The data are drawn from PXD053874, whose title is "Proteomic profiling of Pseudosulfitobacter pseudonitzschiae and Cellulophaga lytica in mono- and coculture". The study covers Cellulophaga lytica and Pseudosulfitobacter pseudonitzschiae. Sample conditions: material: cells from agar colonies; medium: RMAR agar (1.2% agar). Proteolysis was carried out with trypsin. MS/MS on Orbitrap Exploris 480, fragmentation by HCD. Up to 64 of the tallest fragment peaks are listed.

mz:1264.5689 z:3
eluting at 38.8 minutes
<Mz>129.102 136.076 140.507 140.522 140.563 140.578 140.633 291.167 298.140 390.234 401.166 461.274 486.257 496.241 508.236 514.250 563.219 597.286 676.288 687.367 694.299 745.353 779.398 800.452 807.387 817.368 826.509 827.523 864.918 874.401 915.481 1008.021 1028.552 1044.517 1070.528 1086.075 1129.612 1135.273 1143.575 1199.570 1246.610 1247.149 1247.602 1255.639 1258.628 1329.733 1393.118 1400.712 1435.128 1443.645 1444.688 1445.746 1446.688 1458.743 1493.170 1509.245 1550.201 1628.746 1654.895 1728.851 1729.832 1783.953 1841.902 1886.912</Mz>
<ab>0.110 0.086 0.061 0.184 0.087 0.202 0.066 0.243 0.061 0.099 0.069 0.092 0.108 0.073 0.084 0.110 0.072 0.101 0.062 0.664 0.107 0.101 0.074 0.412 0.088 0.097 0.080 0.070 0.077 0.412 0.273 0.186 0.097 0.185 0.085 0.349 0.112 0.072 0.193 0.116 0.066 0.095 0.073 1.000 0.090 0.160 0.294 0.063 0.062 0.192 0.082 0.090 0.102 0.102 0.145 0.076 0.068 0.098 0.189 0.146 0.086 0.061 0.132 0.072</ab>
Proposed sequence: YSDGLSAIVTPENEKDDFSNYSTDVNLGYTFSDK
Match probability: 90%
Also possible: none close
PTMs: none; Molecular formula: C166H243N39O63; Explained intensity: 23%; Source protein: TonB-dependent receptor plug (Celly_0153, F0RGG3); Residues: 215-248; Species: Cellulophaga lytica; Measured neutral mass: 3790.685 Da
Labelled peaks:
- y1-H2O, 129.102
- imm. Y, 136.076
- y4, 496.241
- y9-NH3(2+), 514.250
- y5, 597.286
- b7-H2O, 676.288
- b7, 694.299
- a8, 779.398
- b8, 807.387
- y7, 817.368
- y9, 1044.517
- y10, 1143.575
- y24(2+), 1393.118
- y25-NH3(2+), 1435.128
- y25(2+), 1443.645
- y13, 1446.688
- y26(2+), 1493.170
- y29(2+), 1628.746